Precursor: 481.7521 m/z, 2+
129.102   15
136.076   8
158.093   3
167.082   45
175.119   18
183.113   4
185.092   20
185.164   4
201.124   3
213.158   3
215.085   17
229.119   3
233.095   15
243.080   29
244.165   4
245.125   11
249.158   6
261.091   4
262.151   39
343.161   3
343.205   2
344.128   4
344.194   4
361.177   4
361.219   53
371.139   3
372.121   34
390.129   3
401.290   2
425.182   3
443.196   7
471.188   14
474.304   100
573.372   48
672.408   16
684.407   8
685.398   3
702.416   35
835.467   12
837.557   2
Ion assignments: 158.093 is y1-NH3, 175.119 is y1, 185.164 is int VL-CO, 201.124 is int Q(deam)V-CO, 213.158 is int VL, 229.119 is int Q(deam)V, 233.095 is a2, 243.080 is b2-H2O, 245.125 is y2-NH3, 261.091 is b2, 262.151 is y2, 343.205 is y3-H2O, 344.194 is y3-NH3, 361.219 is y3, 372.121 is b3-H2O, 390.129 is b3, 471.188 is b4-H2O, 474.304 is y4, 573.372 is y5, 684.407 is y6-H2O, 702.416 is y6
Plausible peptides: {"EMQ(deam)VLVSR": "99%"}
Formula: C40H71N11O14S | Error: -0.6 ppm | Backbone bonds with an ion: 6 of 7 | Precursor neutral mass: 961.490 Da

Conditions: The specimen is from Homo sapiens. Enzyme used for proteolysis: trypsin. Fragmentation by HCD.